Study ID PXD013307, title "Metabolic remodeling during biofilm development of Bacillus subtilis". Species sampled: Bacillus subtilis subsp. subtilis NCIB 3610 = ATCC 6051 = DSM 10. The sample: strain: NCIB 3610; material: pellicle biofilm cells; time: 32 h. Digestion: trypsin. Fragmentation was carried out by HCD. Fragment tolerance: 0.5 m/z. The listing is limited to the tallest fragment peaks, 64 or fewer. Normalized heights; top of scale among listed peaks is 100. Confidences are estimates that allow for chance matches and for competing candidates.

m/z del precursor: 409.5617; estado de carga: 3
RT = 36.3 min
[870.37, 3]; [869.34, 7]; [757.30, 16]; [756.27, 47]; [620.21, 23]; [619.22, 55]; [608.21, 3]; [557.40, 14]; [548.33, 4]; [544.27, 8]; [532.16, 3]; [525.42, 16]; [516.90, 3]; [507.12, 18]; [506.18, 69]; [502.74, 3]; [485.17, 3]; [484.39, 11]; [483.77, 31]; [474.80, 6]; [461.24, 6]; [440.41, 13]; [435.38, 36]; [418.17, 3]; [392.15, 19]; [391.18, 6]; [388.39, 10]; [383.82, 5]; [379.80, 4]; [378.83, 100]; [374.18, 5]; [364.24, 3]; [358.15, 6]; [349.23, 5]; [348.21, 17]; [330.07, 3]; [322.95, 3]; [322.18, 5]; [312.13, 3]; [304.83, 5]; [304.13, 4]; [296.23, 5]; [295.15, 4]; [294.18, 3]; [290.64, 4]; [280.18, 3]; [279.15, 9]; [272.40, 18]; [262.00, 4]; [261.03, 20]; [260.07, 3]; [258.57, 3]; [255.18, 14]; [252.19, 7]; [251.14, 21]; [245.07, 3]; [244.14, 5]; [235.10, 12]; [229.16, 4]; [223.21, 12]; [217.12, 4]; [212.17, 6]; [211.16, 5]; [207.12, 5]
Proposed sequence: LM[Oxidation]PIHLAYPR - 0.99
Theoretical neutral mass: 1225.6641 Da; Mass error: -0.7 ppm; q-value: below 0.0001; Organism: Bacillus subtilis; Stretches of unproven order: A7-R10
Peaks accounted for: 506.18 y4 | 619.22 y5 | 756.27 y6 | 378.83 y6++ | 869.34 y7 | 483.77 y8++ | 557.40 y9++ | 261.03 b2 | 358.15 b3 | 608.21 b5 | 255.18 y2-NH3 | 330.07 a3 | 435.38 y7++ or y3 | 507.12 y4 M+1 | 620.21 y5 M+1 | 757.30 y6 M+1 | 870.37 y7 M+1